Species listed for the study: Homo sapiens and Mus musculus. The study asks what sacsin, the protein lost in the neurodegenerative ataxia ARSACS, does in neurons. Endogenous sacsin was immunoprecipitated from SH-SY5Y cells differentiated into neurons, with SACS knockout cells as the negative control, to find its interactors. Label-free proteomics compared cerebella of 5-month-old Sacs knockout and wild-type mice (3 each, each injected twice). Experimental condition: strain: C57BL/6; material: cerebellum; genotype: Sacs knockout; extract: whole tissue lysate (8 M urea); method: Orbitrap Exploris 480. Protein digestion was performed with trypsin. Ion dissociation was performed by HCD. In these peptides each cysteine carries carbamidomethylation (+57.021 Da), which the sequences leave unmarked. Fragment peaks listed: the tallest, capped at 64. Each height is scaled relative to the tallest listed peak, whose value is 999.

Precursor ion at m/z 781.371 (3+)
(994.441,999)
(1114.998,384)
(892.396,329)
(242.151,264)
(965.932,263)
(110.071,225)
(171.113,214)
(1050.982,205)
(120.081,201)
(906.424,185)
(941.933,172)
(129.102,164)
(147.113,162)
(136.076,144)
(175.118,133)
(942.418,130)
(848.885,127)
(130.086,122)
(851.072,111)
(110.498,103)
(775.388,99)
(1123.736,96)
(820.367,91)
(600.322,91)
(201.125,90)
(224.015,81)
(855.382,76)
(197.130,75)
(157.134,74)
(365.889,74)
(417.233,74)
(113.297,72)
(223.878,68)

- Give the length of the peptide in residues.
  21 amino acid residues.

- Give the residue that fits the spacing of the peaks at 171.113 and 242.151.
  The interval measures 71.038 and matches alanine (A), residue mass 71.037.

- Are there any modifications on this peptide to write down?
  None to report.

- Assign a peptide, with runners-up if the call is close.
  IGALGFSGAFEDRDPTQFEER (99%)

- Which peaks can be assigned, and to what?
  y1 at 175.118 | y7 at 906.424 | y13²⁺ at 820.367 | y14²⁺ at 848.885 | y15²⁺ at 892.396 | y16²⁺ at 965.932 | y17²⁺ at 994.441 | y18²⁺ at 1050.982 | y20²⁺ at 1114.998 | b2 at 171.113 | b3 at 242.151 | immonium F at 120.081

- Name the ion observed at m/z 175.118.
  m/z 175.118: y1, the last residue (R), charge 1+.